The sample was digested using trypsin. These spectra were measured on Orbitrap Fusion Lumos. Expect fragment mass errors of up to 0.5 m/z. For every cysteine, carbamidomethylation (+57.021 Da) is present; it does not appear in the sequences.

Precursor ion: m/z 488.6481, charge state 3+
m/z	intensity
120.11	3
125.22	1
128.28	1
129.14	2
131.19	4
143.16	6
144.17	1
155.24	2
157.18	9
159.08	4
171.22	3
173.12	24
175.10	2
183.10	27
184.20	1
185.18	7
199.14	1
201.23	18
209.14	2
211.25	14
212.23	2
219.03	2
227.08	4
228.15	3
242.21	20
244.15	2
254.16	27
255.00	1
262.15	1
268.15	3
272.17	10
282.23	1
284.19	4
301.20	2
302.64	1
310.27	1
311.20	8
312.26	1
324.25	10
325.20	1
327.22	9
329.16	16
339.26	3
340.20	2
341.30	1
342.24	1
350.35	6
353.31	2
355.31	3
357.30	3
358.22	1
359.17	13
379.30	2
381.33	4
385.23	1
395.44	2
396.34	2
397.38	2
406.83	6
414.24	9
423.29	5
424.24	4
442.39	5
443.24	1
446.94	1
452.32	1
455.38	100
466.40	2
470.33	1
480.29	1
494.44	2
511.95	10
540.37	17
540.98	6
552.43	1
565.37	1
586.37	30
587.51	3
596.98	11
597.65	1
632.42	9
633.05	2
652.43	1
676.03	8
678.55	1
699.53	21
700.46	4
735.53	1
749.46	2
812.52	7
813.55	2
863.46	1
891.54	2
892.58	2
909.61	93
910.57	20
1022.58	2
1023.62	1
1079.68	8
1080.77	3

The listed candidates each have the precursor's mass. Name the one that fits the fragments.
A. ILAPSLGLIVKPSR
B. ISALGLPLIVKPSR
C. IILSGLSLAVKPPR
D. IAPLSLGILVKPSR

Answer: B

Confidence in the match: very high, 99%
Peaks accounted for: y1-H2O = 157.18, a2 = 173.12, y1 = 175.10, b2-H2O = 183.10, b2 = 201.23, b3-H2O = 254.16, b3 = 272.17, y6++ = 350.35, a4 = 357.30, y3 = 359.17, y7++ = 406.83, a5 = 414.24, b5 = 442.39, b5 iso1 = 443.24, y8++ = 455.38, y9++ = 511.95, y10++ = 540.37, y5 = 586.37, y5 iso1 = 587.51, y11++ = 596.98, y12++ = 632.42, y13++ = 676.03, y6 = 699.53, y6 iso1 = 700.46, y7 = 812.52, y7 iso1 = 813.55, y8-NH3 = 892.58, y8 = 909.61, y8 iso1 = 910.57, y10 = 1079.68, y10 iso1 = 1080.77